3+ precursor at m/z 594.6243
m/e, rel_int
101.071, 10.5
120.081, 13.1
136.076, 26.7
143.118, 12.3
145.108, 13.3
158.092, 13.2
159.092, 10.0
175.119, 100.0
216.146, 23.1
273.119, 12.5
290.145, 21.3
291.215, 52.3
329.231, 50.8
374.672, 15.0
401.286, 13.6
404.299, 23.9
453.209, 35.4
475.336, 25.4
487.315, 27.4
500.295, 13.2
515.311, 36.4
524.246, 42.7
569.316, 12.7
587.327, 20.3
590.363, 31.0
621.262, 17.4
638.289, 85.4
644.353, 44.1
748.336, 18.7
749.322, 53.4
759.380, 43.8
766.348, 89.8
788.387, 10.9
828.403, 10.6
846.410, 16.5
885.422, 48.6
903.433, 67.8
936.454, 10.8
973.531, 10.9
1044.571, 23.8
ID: (+144.10)-ALWEDSGIQNAYDR (99%)
Modified residues: an iTRAQ 4-plex tag on the N-terminus | Calculated monoisotopic mass: 1780.8502 Da | Precursor mass error: +0.5 ppm | Share of listed intensity explained: 78% | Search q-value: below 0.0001 | Protein: Guanine nucleotide-binding protein subunit alpha-13 (Gna13, P27601) | Protein positions: 151-164 | Precursor neutral mass: 1780.851 Da
Peak identities: Q immonium 101.071; Y immonium 136.076; tag ion 145.108; y1-NH3+ 158.092; W immonium 159.092; y1+ 175.119; b1+ 216.146; y2-NH3+ 273.119; y2+ 290.145; b2+ 329.231; y6-H2O++ 374.672; y3+ 453.209; a3+ 487.315; b3+ 515.311; y4+ 524.246; y5-NH3+ 621.262; y5+ 638.289; b4+ 644.353; y6-H2O+ 748.336; y6-NH3+ 749.322; b5+ 759.380; y6+ 766.348; b6-H2O+ 828.403; b6+ 846.410; b7-H2O+ 885.422; b7+ 903.433; y8+ 936.454

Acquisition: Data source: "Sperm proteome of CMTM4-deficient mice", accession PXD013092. Organism(s): Mus musculus. Recorded for this sample: material: sperm; itraq mix: Cmtm4 knockout and wild type. Digestion of the proteins employed trypsin. Note that the instrument was Q Exactive.